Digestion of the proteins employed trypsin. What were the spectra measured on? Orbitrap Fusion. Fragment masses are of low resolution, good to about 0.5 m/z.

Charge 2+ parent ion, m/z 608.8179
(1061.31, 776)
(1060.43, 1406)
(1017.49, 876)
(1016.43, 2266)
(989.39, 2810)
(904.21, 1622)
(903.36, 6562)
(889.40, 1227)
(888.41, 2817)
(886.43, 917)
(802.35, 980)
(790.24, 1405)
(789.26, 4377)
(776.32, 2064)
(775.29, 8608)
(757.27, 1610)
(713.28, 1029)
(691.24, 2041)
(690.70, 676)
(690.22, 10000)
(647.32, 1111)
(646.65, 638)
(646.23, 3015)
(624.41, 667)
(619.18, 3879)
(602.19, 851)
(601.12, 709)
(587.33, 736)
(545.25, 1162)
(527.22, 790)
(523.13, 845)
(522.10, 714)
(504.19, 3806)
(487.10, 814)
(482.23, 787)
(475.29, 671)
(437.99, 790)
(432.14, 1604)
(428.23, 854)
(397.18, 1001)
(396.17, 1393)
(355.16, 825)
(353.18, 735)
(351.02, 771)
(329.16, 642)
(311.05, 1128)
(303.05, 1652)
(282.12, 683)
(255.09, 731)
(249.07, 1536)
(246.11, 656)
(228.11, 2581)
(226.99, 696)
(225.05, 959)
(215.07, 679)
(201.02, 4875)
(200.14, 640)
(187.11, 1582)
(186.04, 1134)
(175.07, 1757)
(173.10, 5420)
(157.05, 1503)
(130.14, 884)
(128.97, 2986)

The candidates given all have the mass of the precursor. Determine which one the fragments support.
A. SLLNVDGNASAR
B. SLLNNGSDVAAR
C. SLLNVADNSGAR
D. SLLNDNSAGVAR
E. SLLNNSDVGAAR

Answer: C
Matches (b and y ions) = 9 for A, 7 for B, 13 for C, 7 for D and 7 for E.

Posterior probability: 99%
Peaks accounted for: 690.22 y7 | 903.36 y9 | 173.10 a2 | 201.02 b2 | 789.26 y8 | 619.18 y6 | 504.19 y5 | 228.11 y2-H2O | 1016.43 y10 | 175.07 y1 | 303.05 y3 | 904.21 y9 isotope | 157.05 y1-H2O | 790.24 y8 isotope | 713.28 b7 | 1017.49 y10 isotope | 428.23 b4 | 602.19 y6-NH3 | 487.10 y5-NH3 | 527.22 b5 | 601.12 y6-H2O | 246.11 y2